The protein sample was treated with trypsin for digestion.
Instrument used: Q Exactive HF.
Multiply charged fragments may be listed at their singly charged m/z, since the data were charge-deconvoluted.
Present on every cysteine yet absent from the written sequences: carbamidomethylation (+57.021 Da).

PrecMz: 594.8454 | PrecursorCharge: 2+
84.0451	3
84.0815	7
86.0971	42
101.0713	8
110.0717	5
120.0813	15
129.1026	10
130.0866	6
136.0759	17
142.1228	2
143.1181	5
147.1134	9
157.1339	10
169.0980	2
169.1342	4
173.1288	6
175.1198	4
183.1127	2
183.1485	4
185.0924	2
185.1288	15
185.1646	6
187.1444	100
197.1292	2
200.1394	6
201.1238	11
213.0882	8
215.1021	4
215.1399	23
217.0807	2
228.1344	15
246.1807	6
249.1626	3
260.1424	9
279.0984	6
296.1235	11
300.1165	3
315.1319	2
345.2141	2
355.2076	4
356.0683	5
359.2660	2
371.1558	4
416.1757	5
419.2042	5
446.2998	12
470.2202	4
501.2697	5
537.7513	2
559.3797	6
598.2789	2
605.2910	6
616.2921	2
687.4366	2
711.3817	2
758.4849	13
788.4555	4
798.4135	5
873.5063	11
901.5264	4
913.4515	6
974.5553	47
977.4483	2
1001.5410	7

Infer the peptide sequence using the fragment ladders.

For precursor m/z 594.8454 and charge 2+: neutral mass 1187.676 Da.

y ions in order from the C-terminus, measured from water plus a proton (19.018):
y1 147.1134: +128.0956 = K
y2 246.1807: +99.0673 = V
y3 359.2660: +113.0853 = L/I
y4 446.2998: +87.0338 = S
y5 559.3797: +113.0799 = L/I
y6 687.4366: +128.0569 = Q
y7 758.4849: +71.0483 = A
y8 873.5063: +115.0214 = D
y9 974.5553: +101.0490 = T
Taking the last y ion from MH+ leaves 214.13 = a gap (could be L/I + T, in either order)

From these steps alone: <214.13>TDAQLSLVK. Read L as L or I.

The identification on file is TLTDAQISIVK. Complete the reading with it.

The gap of 214.13 is TL, calculated 214.132.
The peptide's calculated mass is 1187.676 Da.

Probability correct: 0.99
Fragment matches: 84.0451 [immonium Q-NH3], 84.0815 [immonium K-NH3], 86.0971 [immonium L/I], 101.0713 [immonium Q], 129.1026 [y1-H2O], 130.0866 [y1-NH3], 147.1134 [y1], 173.1288 [internal IS-CO], 183.1127 [internal IS-H2O], 187.1444 [a2], 197.1292 [b2-H2O], 201.1238 [internal IS], 215.1399 [b2], 217.0807 [internal TD], 246.1807 [y2], 315.1319 [internal DAQ], 359.2660 [y3], 416.1757 [internal TDAQ], 446.2998 [y4], 559.3797 [y5], 687.4366 [y6], 758.4849 [y7], 873.5063 [y8], 974.5553 [y9]